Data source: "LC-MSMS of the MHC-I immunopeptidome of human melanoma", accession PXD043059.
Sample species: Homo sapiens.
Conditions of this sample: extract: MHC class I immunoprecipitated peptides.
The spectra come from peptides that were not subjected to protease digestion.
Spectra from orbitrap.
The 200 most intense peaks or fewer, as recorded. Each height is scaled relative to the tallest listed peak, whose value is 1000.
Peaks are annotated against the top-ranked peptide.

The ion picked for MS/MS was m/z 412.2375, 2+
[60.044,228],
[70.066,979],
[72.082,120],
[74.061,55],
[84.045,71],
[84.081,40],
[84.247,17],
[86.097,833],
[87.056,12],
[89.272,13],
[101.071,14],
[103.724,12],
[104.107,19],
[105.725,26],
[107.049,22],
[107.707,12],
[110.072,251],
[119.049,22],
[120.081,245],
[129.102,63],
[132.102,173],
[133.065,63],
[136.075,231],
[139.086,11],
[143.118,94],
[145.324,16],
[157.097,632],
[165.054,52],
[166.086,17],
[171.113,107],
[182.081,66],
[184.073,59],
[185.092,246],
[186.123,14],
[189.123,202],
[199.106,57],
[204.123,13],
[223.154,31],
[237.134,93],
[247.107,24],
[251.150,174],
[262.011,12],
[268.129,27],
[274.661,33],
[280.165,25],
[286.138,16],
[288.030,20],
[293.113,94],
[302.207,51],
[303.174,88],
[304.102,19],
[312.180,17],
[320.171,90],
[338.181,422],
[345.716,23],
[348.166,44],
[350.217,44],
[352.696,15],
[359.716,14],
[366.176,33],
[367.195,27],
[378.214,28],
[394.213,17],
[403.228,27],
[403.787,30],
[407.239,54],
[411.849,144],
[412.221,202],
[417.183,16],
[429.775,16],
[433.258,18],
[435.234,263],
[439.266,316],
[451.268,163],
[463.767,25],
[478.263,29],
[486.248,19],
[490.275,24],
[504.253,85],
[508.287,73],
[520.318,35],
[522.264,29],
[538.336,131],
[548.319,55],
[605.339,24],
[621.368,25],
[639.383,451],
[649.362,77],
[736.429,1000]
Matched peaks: 132.102 -> y1, 189.123 -> y2, 302.207 -> y3, 439.266 -> y4, 538.336 -> y5, 639.383 -> y6, 736.429 -> y7, 185.092 -> b2, 286.138 -> b3, 522.264 -> b5, 171.113 -> y2-H2O, 621.368 -> y6-H2O, 359.716 -> y7-H2O²⁺, 268.129 -> b3-H2O, 367.195 -> b4-H2O, 504.253 -> b5-H2O, 60.044 -> a1, 157.097 -> a2, 403.228 -> precursor-H2O²⁺, 199.106 -> int. PT, 223.154 -> int. HL-CO, 237.134 -> int. VH, 251.150 -> int. HL, 320.171 -> int. TVH-H2O, 338.181 -> int. TVH, 350.217 -> int. VHL, 407.239 -> int. VHLG, 435.234 -> int. PTVH, 451.268 -> int. TVHL, 548.319 -> int. PTVHL, 605.339 -> int. PTVHLG, 70.066 -> imm P, 72.082 -> imm V, 74.061 -> imm T, 86.097 -> imm L/I, 110.072 -> imm H
Ranking: {"SPTVHLGL": 0.99}
Mods: none | Calculated mass: 822.4600 Da | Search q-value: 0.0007 | Species: Homo sapiens | Precursor neutral mass: 822.460 Da